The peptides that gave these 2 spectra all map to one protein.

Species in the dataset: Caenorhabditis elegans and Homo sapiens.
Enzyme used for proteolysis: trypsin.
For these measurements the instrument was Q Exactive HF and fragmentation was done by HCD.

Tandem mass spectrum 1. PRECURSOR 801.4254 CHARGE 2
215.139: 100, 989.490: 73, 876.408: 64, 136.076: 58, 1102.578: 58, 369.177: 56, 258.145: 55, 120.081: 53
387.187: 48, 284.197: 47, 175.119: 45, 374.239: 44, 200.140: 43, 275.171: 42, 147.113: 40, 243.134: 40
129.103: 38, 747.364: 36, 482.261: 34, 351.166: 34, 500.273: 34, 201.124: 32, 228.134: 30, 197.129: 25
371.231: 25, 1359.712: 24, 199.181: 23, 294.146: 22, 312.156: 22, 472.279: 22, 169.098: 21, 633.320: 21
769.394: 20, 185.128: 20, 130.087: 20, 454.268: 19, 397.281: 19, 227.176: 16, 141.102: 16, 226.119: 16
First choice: EISGLLIENGSDVGAK
Certainty: 0.99
Fragment matches:
| m/z | ion |
|---|---|
| 129.103 | y1-H2O |
| 130.087 | y1-NH3 |
| 147.113 | y1 |
| 199.181 | internal-LL-CO |
| 200.140 | y2-H2O |
| 201.124 | y2-NH3 |
| 215.139 | a2 |
| 227.176 | internal-LL |
| 228.134 | internal-VGA |
| 243.134 | b2 |
| 258.145 | y3-NH3 |
| 275.171 | y3 |
| 284.197 | internal-GLL |
| 312.156 | b3-H2O |
| 369.177 | b4-H2O |
| 371.231 | internal-ISGL |
| 374.239 | y4 |
| 387.187 | b4 |
| 397.281 | internal-GLLI |
| 472.279 | a5 |
| 482.261 | b5-H2O |
| 500.273 | b5 |
| 633.320 | y7 |
| 747.364 | y8 |
| 876.408 | y9 |
| 989.490 | y10 |
| 1102.578 | y11 |
| 1359.712 | y14 |

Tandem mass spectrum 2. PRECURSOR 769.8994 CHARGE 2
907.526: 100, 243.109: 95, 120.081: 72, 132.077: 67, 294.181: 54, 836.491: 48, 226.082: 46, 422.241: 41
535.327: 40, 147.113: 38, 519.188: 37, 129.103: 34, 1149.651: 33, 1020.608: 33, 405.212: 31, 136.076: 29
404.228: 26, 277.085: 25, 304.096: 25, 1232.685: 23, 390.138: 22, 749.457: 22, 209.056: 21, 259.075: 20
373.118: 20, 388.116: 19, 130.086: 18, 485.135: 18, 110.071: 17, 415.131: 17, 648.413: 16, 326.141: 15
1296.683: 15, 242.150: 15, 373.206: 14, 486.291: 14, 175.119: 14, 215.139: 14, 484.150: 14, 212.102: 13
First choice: NQM(ox)EIASTLLQFK
Certainty: 0.99
Fragment matches:
| m/z | ion |
|---|---|
| 120.081 | imm. F |
| 129.103 | y1-H2O |
| 130.086 | y1-NH3 |
| 147.113 | y1 |
| 215.139 | internal-TL |
| 226.082 | b2-NH3 |
| 242.150 | internal-LQ |
| 243.109 | b2 |
| 259.075 | internal-M(ox)E-H2O |
| 277.085 | internal-M(ox)E |
| 294.181 | y2 |
| 373.118 | b3-NH3 |
| 373.206 | internal-IAST |
| 404.228 | y3-H2O |
| 405.212 | y3-NH3 |
| 422.241 | y3 |
| 519.188 | b4 |
| 535.327 | y4 |
| 648.413 | y5 |
| 749.457 | y6 |
| 836.491 | y7 |
| 907.526 | y8 |
| 1020.608 | y9 |
| 1149.651 | y10 |
| 1232.685 | y11-CH4SO |
| 1296.683 | y11 |

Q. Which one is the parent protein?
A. AO13 ankyrin (unc-44, Q17343, Caenorhabditis elegans).